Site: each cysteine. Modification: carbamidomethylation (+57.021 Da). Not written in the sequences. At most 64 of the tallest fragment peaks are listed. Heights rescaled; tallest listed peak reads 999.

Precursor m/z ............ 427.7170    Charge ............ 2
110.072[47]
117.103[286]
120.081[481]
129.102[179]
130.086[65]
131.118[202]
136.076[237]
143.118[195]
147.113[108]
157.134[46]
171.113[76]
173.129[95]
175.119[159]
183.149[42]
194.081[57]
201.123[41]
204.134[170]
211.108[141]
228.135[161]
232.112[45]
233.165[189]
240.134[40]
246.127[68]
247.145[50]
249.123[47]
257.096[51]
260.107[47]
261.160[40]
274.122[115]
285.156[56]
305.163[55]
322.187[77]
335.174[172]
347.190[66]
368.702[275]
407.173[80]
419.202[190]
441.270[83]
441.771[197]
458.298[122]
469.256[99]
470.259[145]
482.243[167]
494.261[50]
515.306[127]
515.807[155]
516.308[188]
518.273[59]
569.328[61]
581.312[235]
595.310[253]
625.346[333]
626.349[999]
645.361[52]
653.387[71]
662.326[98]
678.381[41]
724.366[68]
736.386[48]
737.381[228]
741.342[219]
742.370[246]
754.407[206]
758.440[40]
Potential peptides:
1. LCVFMGK: very high, 99%
Elemental formula: C38H63N9O9S2; Calculated mass: 853.4190 Da; Mass error: +0.5 ppm; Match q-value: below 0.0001; Observed mass: 853.419 Da; Residues whose order the peaks leave open: none
Assignments:
mz,ion
120.08,imm F
129.10,y1-H2O
130.09,y1-NH3
147.11,y1
204.13,y2
246.13,a2
274.12,b2
335.17,y3
407.17,internal CVF
419.20,p-NH3^2+
482.24,y4
581.31,y5
741.34,y6
Likely interfering peptide: RFDVSGYPTLK/3 at m/z 428.23, with y4 458.30, b4 518.27, b6 662.33, y6 678.38

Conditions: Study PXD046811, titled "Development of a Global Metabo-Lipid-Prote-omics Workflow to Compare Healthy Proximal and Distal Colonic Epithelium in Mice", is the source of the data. Organism(s): Mus musculus. Experimental condition: genotype: wild type; health: healthy. Cleavage enzyme: trypsin. The peptide ions were fragmented by HCD; the mass spectrometer was Q Exactive HF-X.